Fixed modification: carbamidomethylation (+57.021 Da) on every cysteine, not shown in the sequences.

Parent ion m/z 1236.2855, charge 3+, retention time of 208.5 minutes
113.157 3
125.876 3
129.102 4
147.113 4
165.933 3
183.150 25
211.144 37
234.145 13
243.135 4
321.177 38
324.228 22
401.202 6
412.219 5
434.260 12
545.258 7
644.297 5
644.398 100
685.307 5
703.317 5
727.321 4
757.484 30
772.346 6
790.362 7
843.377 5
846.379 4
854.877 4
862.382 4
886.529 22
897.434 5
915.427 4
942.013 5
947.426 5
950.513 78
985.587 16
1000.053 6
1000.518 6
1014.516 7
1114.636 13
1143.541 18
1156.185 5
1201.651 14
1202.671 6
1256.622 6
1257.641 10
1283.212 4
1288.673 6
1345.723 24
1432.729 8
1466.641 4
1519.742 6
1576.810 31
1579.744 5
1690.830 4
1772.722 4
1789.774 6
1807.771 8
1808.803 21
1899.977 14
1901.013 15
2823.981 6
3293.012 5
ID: SALEGSSASASQSSSEIEVPLLGSSGSSEVELPLLSSK (confidence 99%)
Precursor error: +0.7 ppm | Explained intensity: 72% | Cleavages seen: 20 of 37 | Taxon: Homo sapiens | Measured neutral mass: 3705.835 Da | Residues whose order the peaks leave open: S1-E4, G5-S6, S7-A8, A10-E16, I17-E18, P20-L22, G23-S24, G26-S27, P33-L34
Annotated peaks: 147.113 y1, 234.145 y2, 321.177 y3, 434.260 y4, 644.398 y6, 757.484 y7, 886.529 y8, 985.587 y9, 1114.636 y10, 1201.651 y11, 1345.723 y13, 1432.729 y14, 1576.810 y16, 950.513 y19^2+, 1000.053 y20^2+, 401.202 b4, 545.258 b6, 703.317 b8, 790.362 b9, 1466.641 b16, 129.102 y1-H2O, 942.013 y19-NH3^2+, 685.307 b8-H2O, 772.346 b9-H2O, 843.377 b10-H2O, 183.150 internal PL-CO, 211.144 internal PL, 243.135 internal LE, 324.228 internal PLL

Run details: The sample originates from Homo sapiens. Cleavage enzyme: trypsin. Ions fragmented via HCD.